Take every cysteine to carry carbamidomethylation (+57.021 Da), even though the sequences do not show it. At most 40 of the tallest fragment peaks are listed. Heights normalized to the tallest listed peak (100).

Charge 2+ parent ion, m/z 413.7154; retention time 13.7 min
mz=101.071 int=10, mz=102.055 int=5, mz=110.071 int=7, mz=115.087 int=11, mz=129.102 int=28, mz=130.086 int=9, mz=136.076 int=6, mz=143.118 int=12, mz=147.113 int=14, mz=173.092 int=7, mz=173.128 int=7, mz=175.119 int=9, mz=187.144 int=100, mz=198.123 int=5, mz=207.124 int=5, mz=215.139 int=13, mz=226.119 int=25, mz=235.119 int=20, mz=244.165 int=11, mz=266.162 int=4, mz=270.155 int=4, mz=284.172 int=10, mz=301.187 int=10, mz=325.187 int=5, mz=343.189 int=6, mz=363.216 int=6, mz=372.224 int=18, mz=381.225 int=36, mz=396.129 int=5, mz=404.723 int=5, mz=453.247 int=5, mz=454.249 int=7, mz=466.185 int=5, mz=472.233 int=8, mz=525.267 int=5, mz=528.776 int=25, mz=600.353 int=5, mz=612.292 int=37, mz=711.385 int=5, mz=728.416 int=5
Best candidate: TIACPHK 98%
PTMs: only the fixed ones
Precursor error: -0.6 ppm
Intensity explained: 57%
Neutral mass: 825.416 Da
Order taken from the database: T1-I2, A3-C4
Fragment matches: 110.071 is imm H | 129.102 is y1-H2O | 130.086 is y1-NH3 | 147.113 is y1 | 187.144 is a2 | 207.124 is internal-PH-CO | 215.139 is b2 | 235.119 is internal-PH | 266.162 is y2-H2O | 284.172 is y2 | 363.216 is y3-H2O | 381.225 is y3 | 466.185 is internal-ACPH | 612.292 is y5

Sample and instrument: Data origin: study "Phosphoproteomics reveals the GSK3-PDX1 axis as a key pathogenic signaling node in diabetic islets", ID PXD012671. Organisms in this study: Homo sapiens and Mus musculus. The enzyme used for digestion was trypsin. The measurements used Q Exactive as the mass spectrometer and HCD for fragmentation.